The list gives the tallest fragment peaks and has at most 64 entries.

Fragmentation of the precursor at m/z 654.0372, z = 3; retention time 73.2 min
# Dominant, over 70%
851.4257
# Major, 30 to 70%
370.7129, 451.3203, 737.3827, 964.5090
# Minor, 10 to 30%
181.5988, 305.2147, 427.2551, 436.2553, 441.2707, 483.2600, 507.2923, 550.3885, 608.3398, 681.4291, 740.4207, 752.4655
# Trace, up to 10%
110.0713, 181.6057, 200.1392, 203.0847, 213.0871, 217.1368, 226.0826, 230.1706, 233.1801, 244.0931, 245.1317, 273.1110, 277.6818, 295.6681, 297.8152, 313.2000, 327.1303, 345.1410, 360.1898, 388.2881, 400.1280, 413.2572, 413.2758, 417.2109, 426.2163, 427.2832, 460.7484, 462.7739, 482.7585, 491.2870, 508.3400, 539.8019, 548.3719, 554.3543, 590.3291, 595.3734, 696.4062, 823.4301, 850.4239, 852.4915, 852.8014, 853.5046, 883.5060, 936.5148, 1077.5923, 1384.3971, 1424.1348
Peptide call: [TMTpro]-MATENIIMAMVK[TMTpro]
Est. probability: 0.99
Modified residues: a TMTpro tag on the N-terminus and a TMTpro tag on K12; Monoisotopic mass: 1959.0852 Da; Cleavages seen: 11 of 11; Observed mass: 1959.090 Da; Cleavage: one end was not made by the enzyme
Fragment annotation: MA internal 203.0847, IM-CO internal 217.1368, EN-H2O internal 226.0826, EN internal 244.0931, IM internal 245.1317, cleaved tag 305.2147, TEN-H2O internal 327.1303, TEN internal 345.1410, b1 436.2553, y1 451.3203, b2 507.2923, y2 550.3885, b3-H2O 590.3291, b3 608.3398, y3 681.4291, b4 737.3827, y4 752.4655, a5 823.4301, b5 851.4257, y5 883.5060, a6 936.5148, b6 964.5090, b7 1077.5923

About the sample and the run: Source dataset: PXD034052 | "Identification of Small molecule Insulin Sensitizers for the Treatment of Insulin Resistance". The sample is from Mus musculus. Experimental condition: multiplex: pooled TMTpro-16plex channels of mixed experimental conditions. The protein sample was treated with trypsin for digestion. These are HCD spectra acquired on Orbitrap Eclipse.